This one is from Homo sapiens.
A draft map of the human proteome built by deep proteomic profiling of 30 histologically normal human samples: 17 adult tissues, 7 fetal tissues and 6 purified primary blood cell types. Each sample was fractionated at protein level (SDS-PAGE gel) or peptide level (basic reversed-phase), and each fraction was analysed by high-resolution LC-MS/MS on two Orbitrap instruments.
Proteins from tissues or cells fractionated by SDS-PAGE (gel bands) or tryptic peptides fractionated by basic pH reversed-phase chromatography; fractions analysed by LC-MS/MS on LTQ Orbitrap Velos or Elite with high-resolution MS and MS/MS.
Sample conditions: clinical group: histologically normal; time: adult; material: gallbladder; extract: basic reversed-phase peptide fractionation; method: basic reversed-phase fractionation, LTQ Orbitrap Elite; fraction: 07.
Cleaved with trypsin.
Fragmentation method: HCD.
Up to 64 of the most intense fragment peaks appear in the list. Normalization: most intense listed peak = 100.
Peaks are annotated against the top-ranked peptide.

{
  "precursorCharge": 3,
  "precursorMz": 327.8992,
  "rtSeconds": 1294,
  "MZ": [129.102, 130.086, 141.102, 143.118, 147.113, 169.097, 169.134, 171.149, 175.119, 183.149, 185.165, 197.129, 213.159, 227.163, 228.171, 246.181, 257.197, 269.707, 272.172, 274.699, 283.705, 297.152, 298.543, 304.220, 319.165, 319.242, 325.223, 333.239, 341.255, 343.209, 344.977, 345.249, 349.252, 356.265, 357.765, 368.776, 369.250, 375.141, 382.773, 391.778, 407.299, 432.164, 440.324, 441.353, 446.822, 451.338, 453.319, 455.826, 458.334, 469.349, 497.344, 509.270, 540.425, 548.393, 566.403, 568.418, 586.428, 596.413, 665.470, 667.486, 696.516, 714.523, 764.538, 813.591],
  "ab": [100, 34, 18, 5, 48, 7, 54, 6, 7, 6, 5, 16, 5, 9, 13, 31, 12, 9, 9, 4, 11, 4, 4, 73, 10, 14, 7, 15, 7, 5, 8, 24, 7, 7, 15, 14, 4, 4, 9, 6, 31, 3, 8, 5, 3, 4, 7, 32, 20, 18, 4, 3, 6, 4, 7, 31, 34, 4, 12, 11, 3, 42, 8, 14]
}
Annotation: 147.113 is y1 +K; 246.181 is y2 +V; 345.249 is y3 +V; 458.334 is y4 +L; 586.428 is y5 +K; 714.523 is y6 +K; 357.765 is y6++; 813.591 is y7 +V; 407.299 is y7++; 455.826 is y8++ +P; 304.220 is y8+++; 169.097 is b2 +AP; 129.102 is y1-H2O; 130.086 is y1-NH3; 228.171 is y2-H2O; 440.324 is y4-H2O; 349.252 is y6-NH3++; 141.102 is a2; 325.223 is internal-PVK; 341.255 is internal-KLV; 356.265 is internal-VKK; 453.319 is internal-PVKK; 469.349 is internal-VKKL; 566.403 is internal-PVKKL; 665.470 is internal-PVKKLV
Call: APVKKLVVK, probability 99%
Molecular formula: C47H88N12O10
Monoisotopic mass: 980.6746 Da
Protein: Large ribosomal subunit protein eL22 (RPL22, P35268)
Taxon: Homo sapiens
Precursor neutral mass: 980.676 Da